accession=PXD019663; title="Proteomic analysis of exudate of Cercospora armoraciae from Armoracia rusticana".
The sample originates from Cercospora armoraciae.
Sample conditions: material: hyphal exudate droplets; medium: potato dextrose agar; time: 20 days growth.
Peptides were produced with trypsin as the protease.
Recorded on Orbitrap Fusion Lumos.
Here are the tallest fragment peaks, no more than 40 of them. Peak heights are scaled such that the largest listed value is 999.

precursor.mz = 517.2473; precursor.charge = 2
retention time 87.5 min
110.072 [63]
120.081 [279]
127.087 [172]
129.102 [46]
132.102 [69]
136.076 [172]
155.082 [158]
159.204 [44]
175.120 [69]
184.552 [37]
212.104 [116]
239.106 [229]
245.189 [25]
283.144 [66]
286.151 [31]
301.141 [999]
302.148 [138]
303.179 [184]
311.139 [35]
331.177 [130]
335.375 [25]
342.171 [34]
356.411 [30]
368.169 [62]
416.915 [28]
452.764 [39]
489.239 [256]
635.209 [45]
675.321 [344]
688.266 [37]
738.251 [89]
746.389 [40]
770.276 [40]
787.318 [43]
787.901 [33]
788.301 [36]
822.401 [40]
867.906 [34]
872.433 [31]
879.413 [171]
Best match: GPGFWGEQR
Probability: 99%
Chemical formula: C47H64N14O13
Monoisotopic mass: 1032.4777 Da
Explained intensity: 43%
Bonds covered: 6 of 8
Neutral mass: 1032.480 Da
Peptide ends: one end was not made by the enzyme
Peak annotations: y_1 +R = 175.120, y_2 +Q = 303.179, y_4 +GE = 489.239, y_5 +W = 675.321, y_6 +F = 822.401, y_7 +G = 879.413, b_2 +GP = 155.082, b_3 +G = 212.104, y_2-NH3 = 286.151, a_2 = 127.087, internal PGF = 302.148, immonium F = 120.081